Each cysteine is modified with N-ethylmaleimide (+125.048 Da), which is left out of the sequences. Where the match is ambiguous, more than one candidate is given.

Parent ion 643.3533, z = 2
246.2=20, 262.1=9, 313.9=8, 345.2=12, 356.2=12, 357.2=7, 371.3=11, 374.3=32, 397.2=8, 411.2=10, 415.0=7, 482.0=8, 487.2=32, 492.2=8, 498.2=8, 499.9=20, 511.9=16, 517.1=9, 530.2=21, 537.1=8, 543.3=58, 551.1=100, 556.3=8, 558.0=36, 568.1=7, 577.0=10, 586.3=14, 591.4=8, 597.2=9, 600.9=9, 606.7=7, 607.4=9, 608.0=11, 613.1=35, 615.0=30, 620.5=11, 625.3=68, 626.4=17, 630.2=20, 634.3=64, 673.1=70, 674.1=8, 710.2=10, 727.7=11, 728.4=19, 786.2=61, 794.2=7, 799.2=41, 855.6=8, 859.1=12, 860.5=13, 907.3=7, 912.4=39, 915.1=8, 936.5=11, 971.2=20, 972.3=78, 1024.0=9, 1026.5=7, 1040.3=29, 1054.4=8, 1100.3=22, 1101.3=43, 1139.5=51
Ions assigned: 487.2 y4+; 558.0 y5+ +A; 673.1 y6+ +D; 786.2 y7+ +L; 915.1 y8+ +E; 972.3 y9+ +G; 1101.3 y10+ +E; 551.1 y10++; 313.9 b3+ +AIE; 499.9 b5+ +GE; 613.1 b6+ +L; 799.2 b8+ +DA; 912.4 b9+ +L; 1040.3 b10+ +Q; 1139.5 b11+ +V; 482.0 b5-H2O+; 710.2 b7-H2O+; 634.3 parent-H2O++; 674.1 y6+ M+1
Ranking:
1. AIEGELDALQVK: 0.99
Modifications: none; Explained intensity: 53%; Measured neutral mass: 1284.692 Da; Residues the ladder does not order: A1-I2

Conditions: The digestion used trypsin. Spectra from Orbitrap Fusion Lumos, fragmentation method CID. Fragment masses are of low resolution, good to about 0.5 m/z.